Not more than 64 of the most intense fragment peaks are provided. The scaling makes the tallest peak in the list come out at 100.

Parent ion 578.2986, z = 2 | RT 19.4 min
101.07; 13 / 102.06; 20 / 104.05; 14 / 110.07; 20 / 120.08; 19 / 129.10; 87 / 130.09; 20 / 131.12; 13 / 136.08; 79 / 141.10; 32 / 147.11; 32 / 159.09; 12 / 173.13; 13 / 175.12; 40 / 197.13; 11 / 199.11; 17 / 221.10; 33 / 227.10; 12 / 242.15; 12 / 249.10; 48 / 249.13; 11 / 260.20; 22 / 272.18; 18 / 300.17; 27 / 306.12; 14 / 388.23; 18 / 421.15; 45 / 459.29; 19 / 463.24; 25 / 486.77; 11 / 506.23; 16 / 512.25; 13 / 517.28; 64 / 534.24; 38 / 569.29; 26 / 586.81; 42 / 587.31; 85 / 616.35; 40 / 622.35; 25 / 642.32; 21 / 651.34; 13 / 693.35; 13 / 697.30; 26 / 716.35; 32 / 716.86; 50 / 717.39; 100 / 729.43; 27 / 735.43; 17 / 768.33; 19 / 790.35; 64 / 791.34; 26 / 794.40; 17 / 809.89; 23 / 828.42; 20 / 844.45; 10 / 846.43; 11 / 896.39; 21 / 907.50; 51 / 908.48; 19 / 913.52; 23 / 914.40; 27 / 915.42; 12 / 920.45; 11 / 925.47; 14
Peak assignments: y1 +K = 147.11; y2 +L = 260.20; y4 +AQ = 459.29; y5 +Y = 622.35; y6 +L = 735.43; y8 +GD = 907.50; b2 +(pyro)-QH = 249.10; b3 +G = 306.12; b4 +D = 421.15; b5 +L = 534.24; b6 +Y = 697.30; b7 +A = 768.33; b8 +Q = 896.39; y1-H2O = 129.10; y1-NH3 = 130.09; a2 = 221.10; a5 = 506.23; precursor-H2O^2 = 569.29; Imm-Q = 101.07; Imm-H = 110.07; Imm-Y = 136.08
Plausible peptides:
  (pyro)-QHGDLYAQLK | 0.99
Chemical formula: C52H78N14O16; Species: Acididesulfobacillus acetoxydans; Observed mass: 1154.583 Da
Another precursor seems to contribute: KYGYYDPETVENVR/3 at m/z 578.28, with y1 = 175.12; b4 = 512.25; y4 = 517.28; y5 = 616.35; y6 = 717.39; b6 = 790.35; y7 = 846.43

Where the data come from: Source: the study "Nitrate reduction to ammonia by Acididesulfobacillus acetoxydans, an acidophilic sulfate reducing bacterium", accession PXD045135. The analysed material came from Acididesulfobacillus acetoxydans. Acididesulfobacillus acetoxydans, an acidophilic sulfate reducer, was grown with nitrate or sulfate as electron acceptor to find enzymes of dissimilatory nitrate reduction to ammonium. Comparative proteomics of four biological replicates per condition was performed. Recorded for this sample: strain: DSM 29876; material: cells; medium: anoxic basal medium with glycerol and yeast extract; time: mid-exponential phase; treatment: nitrate as electron acceptor (20 mM nitrate). The digestion used trypsin. Tandem mass spectra were obtained on Orbitrap Exploris 480 by means of HCD fragmentation.